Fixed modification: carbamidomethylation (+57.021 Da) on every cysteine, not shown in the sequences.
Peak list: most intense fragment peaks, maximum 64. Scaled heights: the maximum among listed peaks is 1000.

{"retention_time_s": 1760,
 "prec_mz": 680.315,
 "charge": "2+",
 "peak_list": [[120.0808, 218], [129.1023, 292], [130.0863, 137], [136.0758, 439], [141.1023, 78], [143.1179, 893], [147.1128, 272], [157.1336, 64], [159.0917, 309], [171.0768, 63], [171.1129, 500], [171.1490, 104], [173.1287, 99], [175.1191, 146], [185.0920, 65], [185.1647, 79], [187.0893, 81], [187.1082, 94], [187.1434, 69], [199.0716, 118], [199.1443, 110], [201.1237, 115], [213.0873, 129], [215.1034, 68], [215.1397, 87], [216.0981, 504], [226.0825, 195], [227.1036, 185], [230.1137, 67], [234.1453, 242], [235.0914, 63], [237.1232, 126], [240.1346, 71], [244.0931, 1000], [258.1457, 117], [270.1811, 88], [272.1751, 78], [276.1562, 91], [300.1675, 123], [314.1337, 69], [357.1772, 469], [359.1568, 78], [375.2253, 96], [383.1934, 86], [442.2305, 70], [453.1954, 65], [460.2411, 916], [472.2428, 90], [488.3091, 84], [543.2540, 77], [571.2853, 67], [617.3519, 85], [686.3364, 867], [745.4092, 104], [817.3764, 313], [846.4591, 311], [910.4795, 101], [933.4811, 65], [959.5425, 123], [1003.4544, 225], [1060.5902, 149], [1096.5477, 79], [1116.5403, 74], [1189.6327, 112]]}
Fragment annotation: y1 147.1128, y2 234.1453, y4 460.2411, y6 686.3364, y7 817.3764, y8 1003.4544, y9 1116.5403, b2 244.0931, b3 357.1772, b4 543.2540, y1-H2O 129.1023, y1-NH3 130.0863, y4-H2O 442.2305, b2-H2O 226.0825, a2 216.0981, internal PE 227.1036, internal PES 314.1337, internal PEPE 453.1954, W immonium 159.0917
Top candidate: NEIWMPEPESK (confident)
Molecular formula: C60H90N14O20S; Calculated monoisotopic mass: 1358.6177 Da; Bond coverage: 7 of 10; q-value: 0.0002; Neutral mass: 1358.615 Da

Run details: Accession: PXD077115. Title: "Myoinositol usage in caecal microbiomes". The origin of the sample is Gallus gallus. The sample: material: enrichment culture cell pellet from caecal digesta; treatment: 13C-labelled myo-inositol, 1 mM; dose: 1 mM; time: 8 hour incubation; medium: anaerobic minimal medium, 39 °C. Protein cleavage by trypsin. Fragmentation by HCD; spectra measured on Q Exactive HF.